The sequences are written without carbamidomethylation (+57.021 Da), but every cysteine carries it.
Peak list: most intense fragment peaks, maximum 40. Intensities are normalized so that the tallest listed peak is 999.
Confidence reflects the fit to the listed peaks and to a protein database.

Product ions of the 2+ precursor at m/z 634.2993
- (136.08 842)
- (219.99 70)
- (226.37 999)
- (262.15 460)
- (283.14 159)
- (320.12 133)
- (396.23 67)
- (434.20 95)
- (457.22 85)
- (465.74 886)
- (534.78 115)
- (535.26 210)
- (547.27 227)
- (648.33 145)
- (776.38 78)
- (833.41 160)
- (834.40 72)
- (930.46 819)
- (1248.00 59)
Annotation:
| m/z | ion |
|---|---|
| 136.08 | Imm-Y |
| 320.12 | b3-H2O |
| 434.20 | y4 |
| 535.26 | y5 |
| 648.33 | y6 |
| 776.38 | y7 |
| 833.41 | y8 |
| 834.40 | b8 |
| 930.46 | y9 |
Top hit: SSYPGQITGNMI
Assignment confidence: 99%
Modifications: none | Calculated monoisotopic mass: 1266.5914 Da | Cleavages seen: 6 of 11 | From protein: Trypsin (P00761) | Protein positions: 158-169 | Organism: Sus scrofa | Observed mass: 1266.584 Da | Residues whose order the peaks leave open: S1-Y3, G9-I12

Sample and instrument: The analysed material came from Homo sapiens. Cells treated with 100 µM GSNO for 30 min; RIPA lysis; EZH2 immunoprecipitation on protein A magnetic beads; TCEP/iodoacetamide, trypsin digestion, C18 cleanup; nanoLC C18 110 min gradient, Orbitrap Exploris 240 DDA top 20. Sample details: strain: HUVEC; material: endothelial cell lysate; extract: EZH2 immunoprecipitate. For digestion, trypsin was used. Acquired on Orbitrap Exploris 240 with HCD.